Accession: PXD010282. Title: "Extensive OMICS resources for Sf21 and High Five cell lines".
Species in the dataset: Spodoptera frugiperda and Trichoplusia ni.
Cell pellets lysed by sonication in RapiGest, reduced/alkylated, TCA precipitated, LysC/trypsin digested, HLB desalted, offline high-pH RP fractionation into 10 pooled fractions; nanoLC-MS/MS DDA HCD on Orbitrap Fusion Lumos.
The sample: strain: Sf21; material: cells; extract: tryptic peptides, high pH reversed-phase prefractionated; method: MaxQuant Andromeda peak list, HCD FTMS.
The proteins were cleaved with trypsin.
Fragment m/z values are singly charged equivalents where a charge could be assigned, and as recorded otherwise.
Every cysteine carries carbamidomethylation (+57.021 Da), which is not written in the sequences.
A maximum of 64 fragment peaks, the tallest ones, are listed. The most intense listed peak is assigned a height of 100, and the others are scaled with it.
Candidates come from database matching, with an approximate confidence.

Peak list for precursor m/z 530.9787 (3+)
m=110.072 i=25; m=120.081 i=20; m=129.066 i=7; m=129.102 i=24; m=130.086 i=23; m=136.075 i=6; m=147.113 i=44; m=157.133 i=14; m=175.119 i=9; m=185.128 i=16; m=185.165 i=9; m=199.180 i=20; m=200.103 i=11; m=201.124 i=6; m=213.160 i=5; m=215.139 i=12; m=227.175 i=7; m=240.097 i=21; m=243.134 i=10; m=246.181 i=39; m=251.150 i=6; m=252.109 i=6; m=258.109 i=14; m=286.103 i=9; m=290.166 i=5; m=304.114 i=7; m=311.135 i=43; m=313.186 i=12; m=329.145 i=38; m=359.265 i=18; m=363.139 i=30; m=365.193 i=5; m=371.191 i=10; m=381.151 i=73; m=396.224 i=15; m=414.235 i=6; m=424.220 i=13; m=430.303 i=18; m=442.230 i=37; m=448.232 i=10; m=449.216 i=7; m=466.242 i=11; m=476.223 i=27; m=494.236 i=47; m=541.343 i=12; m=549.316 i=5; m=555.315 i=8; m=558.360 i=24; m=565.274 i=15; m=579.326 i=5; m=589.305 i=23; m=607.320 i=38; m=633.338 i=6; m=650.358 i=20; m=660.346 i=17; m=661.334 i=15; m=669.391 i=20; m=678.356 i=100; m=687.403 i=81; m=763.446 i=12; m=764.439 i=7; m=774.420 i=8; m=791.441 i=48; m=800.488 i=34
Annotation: y1 +K (147.113); y2 +V (246.181); y3 +I (359.265); y4 +A (430.303); y5 +Q (558.360); y6 +E (687.403); y7 +I (800.488); b3 +ENH (381.151); b4 +I (494.236); b5 +L (607.320); b6 +A (678.356); b7 +L (791.441); b7++ (396.224); y1-H2O (129.102); y1-NH3 (130.086); y6-H2O (669.391); b3-H2O (363.139); b4-H2O (476.223); b5-H2O (589.305); b6-H2O (660.346); b6-NH3 (661.334); b7-NH3 (774.420); a4 (466.242); a5 (579.326); a6 (650.358); a7 (763.446); internal LA-CO (157.133); internal LA (185.128); internal IV-CO (185.165); internal IL-CO (199.180); internal QA (200.103); internal IV (213.160); internal IE-CO (215.139); internal IL (227.175); internal EQ-H2O (240.097); internal IE (243.134); internal HI (251.150); internal NH (252.109); internal EQ (258.109); internal EQA-H2O (311.135); internal QAI (313.186); internal EQA (329.145); internal NHI (365.193); internal IEQ (371.191); internal IEQA (442.230); Imm-H (110.072)
Candidates, best first:
1. ENHILALIEQAIVK (secure, 99%)
Chemical formula: C72H123N19O21 | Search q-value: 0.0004 | Neutral mass: 1589.914 Da | Order not fixed by the main ion series: E1-H3